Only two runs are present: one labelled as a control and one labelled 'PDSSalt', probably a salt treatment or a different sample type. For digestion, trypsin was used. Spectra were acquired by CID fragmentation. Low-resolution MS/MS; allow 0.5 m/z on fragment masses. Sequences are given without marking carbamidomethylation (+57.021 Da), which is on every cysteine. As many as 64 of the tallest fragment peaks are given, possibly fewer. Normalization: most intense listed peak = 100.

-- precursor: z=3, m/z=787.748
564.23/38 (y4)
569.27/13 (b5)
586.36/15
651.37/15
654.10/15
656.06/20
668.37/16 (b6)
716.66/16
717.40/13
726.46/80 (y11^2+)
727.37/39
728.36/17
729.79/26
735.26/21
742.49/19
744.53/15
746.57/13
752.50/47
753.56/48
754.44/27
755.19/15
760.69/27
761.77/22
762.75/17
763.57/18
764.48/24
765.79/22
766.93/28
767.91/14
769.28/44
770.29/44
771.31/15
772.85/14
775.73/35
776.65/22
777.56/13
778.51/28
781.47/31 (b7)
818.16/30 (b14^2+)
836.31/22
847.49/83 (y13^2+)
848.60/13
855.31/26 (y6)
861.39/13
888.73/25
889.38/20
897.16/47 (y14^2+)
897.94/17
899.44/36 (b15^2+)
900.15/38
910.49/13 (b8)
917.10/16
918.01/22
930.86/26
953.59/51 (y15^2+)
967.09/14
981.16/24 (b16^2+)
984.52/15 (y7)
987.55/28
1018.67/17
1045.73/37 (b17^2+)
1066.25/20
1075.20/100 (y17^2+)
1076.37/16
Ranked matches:
  VLNELVLEPLKEEQYYEPR 99%
Modified residues: none
Calculated monoisotopic mass: 2360.2264 Da
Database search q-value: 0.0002